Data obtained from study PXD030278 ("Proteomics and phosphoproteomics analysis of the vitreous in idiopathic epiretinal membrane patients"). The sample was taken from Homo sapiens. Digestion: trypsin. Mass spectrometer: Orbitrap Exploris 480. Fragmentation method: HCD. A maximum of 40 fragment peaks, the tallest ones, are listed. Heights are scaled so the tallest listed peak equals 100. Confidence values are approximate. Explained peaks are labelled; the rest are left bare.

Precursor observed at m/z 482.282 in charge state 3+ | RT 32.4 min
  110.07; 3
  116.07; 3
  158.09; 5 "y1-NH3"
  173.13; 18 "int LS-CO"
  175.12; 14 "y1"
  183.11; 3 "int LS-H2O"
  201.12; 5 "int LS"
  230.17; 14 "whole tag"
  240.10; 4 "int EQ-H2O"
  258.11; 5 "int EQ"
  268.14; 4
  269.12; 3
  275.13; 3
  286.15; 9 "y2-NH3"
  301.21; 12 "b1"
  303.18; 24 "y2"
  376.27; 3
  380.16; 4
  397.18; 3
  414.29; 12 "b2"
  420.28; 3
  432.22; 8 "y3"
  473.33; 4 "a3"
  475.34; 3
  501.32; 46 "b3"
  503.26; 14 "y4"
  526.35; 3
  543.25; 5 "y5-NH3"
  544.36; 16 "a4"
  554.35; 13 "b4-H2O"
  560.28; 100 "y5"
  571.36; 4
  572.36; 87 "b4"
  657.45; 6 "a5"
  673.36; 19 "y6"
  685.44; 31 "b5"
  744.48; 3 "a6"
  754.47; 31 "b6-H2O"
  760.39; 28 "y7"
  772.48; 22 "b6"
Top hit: [TMT6plex]-ALSALSLGAEQR
Match confidence: confident, 99%
Mods: a TMT 6/10/11-plex tag on the N-terminus
Chemical formula: C59[13C]4H110N17[15N]O20
Calculated mass: 1443.8248 Da
Bond coverage: 11 of 11
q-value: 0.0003
Stretches of unproven order: none